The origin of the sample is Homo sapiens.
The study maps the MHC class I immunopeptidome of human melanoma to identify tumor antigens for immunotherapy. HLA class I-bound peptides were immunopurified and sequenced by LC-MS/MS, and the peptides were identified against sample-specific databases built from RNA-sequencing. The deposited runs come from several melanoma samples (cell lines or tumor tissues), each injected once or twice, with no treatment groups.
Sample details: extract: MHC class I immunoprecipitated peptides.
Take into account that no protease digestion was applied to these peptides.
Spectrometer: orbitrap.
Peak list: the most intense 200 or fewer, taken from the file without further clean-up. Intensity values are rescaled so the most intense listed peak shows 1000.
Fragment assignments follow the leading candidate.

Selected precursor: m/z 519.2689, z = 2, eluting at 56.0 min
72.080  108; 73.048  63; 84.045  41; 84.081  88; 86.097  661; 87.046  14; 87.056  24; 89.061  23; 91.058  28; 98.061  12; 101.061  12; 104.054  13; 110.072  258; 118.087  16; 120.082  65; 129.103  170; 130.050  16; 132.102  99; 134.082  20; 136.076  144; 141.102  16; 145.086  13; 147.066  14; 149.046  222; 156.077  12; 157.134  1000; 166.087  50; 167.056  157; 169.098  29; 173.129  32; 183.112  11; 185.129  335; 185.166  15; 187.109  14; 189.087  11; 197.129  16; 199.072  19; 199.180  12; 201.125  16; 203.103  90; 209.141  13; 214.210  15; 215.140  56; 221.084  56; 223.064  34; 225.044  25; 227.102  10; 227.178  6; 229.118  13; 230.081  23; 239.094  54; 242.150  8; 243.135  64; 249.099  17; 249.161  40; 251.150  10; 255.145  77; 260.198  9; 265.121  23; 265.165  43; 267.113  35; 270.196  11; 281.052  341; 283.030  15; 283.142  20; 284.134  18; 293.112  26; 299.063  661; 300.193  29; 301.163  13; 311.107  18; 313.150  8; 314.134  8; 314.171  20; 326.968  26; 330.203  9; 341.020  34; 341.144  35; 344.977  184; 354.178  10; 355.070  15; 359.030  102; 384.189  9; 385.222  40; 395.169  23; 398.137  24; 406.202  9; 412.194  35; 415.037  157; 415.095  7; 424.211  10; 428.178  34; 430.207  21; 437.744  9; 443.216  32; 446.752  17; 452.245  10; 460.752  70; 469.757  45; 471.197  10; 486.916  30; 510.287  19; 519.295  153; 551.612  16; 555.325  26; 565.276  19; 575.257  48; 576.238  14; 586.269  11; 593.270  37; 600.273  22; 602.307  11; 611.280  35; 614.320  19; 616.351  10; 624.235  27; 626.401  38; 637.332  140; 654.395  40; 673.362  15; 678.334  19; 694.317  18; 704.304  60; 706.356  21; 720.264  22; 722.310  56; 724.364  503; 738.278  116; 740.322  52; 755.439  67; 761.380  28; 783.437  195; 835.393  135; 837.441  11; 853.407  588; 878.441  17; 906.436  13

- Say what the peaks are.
  132.102 y1 +L; 424.211 y3 +YE; 637.332 y5 +GR; 724.364 y6 +S; 853.407 y7 +E; 185.129 b2 +AL; 314.171 b3 +E; 906.436 b8; 243.135 y2-H2O; 406.202 y3-H2O; 706.356 y6-H2O; 835.393 y7-H2O; 157.134 a2; 878.441 a8; 265.121 int YE-CO; 293.112 int YE; 301.163 int SGR; 430.207 int ESGR; 84.045 Imm-E-H2O; 86.097 Imm-L/I; 136.076 Imm-Y

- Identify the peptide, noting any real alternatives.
  ALESGRYEL
Reliability: confident, 99%
Alternatives: n/a